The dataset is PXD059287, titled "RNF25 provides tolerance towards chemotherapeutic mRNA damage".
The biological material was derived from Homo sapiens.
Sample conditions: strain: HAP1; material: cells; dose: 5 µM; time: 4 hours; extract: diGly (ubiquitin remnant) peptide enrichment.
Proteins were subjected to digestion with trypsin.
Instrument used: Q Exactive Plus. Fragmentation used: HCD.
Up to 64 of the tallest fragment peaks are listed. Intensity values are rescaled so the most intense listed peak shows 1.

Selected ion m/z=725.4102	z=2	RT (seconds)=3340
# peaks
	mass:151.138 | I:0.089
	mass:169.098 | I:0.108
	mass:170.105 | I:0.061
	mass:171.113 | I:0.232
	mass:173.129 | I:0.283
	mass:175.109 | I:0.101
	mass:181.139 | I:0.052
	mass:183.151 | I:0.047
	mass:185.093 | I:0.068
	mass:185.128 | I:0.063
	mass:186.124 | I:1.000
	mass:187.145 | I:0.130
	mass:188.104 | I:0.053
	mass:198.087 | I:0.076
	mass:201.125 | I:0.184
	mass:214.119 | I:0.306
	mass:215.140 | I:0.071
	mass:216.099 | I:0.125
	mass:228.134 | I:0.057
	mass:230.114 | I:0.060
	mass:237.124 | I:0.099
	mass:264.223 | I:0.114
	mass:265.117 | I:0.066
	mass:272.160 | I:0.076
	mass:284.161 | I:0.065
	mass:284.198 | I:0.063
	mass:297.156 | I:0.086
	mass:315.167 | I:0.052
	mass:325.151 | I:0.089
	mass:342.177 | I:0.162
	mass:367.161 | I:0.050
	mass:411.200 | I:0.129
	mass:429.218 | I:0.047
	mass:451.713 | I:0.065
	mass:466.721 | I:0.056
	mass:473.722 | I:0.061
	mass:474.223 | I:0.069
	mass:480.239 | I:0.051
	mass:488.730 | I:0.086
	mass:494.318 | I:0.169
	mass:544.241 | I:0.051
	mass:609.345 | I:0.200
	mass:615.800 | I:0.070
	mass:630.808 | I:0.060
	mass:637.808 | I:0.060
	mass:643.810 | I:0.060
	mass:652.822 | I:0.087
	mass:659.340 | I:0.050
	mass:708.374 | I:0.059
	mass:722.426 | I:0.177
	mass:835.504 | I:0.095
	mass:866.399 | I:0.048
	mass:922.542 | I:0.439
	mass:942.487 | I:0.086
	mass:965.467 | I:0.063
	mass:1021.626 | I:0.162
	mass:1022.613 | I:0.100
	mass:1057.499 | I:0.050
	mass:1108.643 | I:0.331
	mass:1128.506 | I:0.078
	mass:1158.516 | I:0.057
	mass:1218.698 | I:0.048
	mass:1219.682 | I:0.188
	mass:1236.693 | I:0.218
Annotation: y1 (151.138), y2 (264.223), y4 (494.318), y5 (609.345), y6 (722.426), y7 (835.504), y8 (922.542), y9 (1021.626), y10 (1108.643), y11 (1236.693), b2 (214.119), b3 (342.177), y11-H2O (1218.698), y11-NH3 (1219.682), b3-NH3 (325.151), b4-H2O (411.200), a2 (186.124), int. SI-CO (173.129), int. QS-CO (188.104), int. QS-H2O (198.087), int. SI (201.125), int. QS (216.099), int. VQ (228.134), int. VQS-H2O (297.156), int. VQS (315.167)
Interpretation: NVQSVSIIDTELK[Label:2H(4)] (0.99)
PTMs: a SILAC label on K13; Chemical formula: C62H104[2H]4N16O23; Calculated mass: 1448.8024 Da; Precursor mass error: +2.4 ppm; Backbone bonds with an ion: 10 of 12; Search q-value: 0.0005; Precursor neutral mass: 1448.806 Da; Stretches of unproven order: N1-V2, T10-E11